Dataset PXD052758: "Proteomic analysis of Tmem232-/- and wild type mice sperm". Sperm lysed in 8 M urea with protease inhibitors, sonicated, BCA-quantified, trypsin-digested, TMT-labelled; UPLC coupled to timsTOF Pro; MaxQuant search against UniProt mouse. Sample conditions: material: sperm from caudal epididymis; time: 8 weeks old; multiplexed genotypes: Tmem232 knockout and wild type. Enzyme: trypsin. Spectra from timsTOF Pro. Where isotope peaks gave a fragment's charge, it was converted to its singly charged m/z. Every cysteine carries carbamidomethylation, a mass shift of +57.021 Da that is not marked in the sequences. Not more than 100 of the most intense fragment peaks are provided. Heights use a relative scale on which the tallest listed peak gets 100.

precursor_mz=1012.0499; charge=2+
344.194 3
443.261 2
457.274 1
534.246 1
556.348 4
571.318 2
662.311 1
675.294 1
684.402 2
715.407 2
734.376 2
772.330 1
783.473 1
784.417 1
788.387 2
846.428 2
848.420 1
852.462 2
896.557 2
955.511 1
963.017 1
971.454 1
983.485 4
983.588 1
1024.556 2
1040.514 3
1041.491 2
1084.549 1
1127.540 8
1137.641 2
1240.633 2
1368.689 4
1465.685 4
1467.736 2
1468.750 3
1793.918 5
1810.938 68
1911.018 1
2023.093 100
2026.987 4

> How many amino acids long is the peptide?
18 amino acid residues.

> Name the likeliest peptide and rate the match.
LVPFVVQLSGHLAQETER
Posterior probability: 0.99
Alternative assignments: none close

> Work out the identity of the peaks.
534.246: y4+, 662.311: y5+, 846.428: y7+, 983.485: y8+, 1040.514: y9+, 1127.540: y10+, 1240.633: y11+, 1368.689: y12+, 1467.736: y13+, 734.376: y13++, 1810.938: y16+, 955.511: y17++, 457.274: b4+, 556.348: b5+, 783.473: b7+, 896.557: b8+, 983.588: b9+, 1793.918: y16-NH3+, 2023.093: precursor+, 344.194: int(VPF), 443.261: int(VPFV), 571.318: int(PFVVQ), 684.402: int(PFVVQL), 1468.750: y13+ M+1

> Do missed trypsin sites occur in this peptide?
None.

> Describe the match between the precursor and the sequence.
Theoretical m/z 1012.0522; mass error -2.3 ppm.